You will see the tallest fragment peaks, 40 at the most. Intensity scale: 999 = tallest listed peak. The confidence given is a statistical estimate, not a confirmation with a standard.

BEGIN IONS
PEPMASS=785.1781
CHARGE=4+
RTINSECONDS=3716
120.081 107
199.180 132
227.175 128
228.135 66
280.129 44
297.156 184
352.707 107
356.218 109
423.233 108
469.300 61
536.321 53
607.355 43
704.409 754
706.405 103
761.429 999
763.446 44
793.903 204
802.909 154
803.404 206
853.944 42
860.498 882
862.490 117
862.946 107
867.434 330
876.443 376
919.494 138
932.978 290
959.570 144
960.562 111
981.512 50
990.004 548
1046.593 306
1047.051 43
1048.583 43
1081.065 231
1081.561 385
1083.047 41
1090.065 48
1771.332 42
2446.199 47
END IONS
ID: LLEILAEHVHMSSGSFINISVVGPALTFR
Confidence in the match: 99%
PTMs: none; Molecular formula: C143H229N37O40S; Theoretical neutral mass: 3136.6743 Da; Explained intensity: 85%; Bonds covered: 15 of 28; From protein: Receptor-type tyrosine-protein phosphatase-like N (PTPRN, Q16849); Position in protein: 489-517; Species: Homo sapiens; Observed mass: 3136.683 Da; Stretches of unproven order: L5-S15, T27-R29
Matched peaks: 120.08 imm(F), 199.18 a2, 227.18 b2, 228.14 int IN, 352.71 y6(2+), 356.22 b3, 423.23 y3, 469.30 b4, 536.32 y4, 607.36 y5, 704.41 y6, 761.43 y7, 793.90 b15-H2O(2+), 802.91 b15(2+), 803.40 b15(2+)+i, 860.50 y8, 867.43 b16-H2O(2+), 876.44 b16(2+), 932.98 b17(2+), 959.57 y9, 990.00 b18(2+), 1046.59 y10, 1081.07 b20-H2O(2+), 1081.56 b20-NH3(2+), 1090.07 b20(2+)

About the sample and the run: organism=Homo sapiens. The digest was prepared with trypsin. The spectra were recorded with HCD fragmentation.